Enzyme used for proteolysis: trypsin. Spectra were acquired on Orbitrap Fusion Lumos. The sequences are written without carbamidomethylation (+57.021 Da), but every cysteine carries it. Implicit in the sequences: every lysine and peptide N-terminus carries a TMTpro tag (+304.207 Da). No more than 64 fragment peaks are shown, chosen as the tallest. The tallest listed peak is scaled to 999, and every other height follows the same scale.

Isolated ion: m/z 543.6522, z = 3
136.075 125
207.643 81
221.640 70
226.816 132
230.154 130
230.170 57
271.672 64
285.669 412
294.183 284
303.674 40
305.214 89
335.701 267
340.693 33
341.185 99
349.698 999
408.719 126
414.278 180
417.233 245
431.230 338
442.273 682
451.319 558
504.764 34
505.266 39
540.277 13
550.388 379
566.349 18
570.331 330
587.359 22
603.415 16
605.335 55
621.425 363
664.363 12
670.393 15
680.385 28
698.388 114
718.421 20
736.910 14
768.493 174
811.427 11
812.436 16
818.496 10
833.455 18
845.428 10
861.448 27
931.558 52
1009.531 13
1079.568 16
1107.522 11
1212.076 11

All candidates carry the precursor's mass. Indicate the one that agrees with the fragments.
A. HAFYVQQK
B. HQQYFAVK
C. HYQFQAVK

B
Per candidate, the matched b and y ions number 3 for A, 16 for B and 9 for C.

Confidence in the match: 0.99
Explained peaks:
451.32	y1
550.39	y2
621.43	y3
768.49	y4
931.56	y5
442.27	b1
221.64	b1^2+
570.33	b2
285.67	b2^2+
698.39	b3
349.70	b3^2+
861.45	b4
431.23	b4^2+
504.76	b5^2+
1079.57	b6
540.28	b6^2+
603.42	y3-18
680.39	b3-18
340.69	b3-18^2+
341.19	b3-17^2+
414.28	a1
670.39	a3
833.46	a4
136.08	imm. Y
305.21	intact tag
505.27	b5^2+ isotope